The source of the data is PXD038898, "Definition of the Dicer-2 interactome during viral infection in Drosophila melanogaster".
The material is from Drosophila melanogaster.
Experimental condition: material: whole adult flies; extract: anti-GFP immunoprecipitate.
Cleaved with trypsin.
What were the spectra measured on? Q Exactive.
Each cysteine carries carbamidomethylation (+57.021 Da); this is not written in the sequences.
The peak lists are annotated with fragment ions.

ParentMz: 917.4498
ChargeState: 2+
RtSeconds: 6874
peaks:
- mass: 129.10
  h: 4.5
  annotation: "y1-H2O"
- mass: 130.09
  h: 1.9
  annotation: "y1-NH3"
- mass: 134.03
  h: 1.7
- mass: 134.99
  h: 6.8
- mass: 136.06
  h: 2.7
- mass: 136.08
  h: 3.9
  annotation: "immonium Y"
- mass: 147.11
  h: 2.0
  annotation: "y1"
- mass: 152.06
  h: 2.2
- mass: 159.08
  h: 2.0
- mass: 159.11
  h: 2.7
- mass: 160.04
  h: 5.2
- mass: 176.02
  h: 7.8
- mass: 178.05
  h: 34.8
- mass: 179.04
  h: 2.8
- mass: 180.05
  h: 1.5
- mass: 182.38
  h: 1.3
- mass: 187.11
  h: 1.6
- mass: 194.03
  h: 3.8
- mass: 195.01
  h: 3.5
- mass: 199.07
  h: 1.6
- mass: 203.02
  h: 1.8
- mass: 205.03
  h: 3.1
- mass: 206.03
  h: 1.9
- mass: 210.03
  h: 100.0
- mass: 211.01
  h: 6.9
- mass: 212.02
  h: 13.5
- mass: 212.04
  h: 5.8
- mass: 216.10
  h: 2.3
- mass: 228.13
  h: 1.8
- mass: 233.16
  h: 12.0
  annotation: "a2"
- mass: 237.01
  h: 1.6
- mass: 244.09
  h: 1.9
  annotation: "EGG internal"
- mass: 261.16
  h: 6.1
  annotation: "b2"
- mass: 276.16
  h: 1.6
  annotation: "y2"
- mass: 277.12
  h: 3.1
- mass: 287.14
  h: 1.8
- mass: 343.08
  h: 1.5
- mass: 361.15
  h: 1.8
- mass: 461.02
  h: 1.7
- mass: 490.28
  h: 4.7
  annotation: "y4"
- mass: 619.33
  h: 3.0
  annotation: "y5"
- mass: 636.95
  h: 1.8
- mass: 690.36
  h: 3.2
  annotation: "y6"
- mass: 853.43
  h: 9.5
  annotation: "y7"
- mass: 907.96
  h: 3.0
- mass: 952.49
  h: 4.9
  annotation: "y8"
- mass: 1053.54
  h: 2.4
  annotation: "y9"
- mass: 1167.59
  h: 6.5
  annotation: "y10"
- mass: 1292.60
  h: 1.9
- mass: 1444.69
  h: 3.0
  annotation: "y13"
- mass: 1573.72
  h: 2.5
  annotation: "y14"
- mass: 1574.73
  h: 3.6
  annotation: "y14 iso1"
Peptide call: LFEGGYNTVYAETLEK
Confidence in the match: very strong, 99%
Not ruled out: -
PTMs: none | Molecular formula: C84H124N18O28 | Bonds covered: 11 of 15 | Protein: Isoform 9 of Troponin T, skeletal muscle (up, P19351-9) | Measured neutral mass: 1832.885 Da | Stretches of unproven order: L1-F2, G4-Y6, T13-L14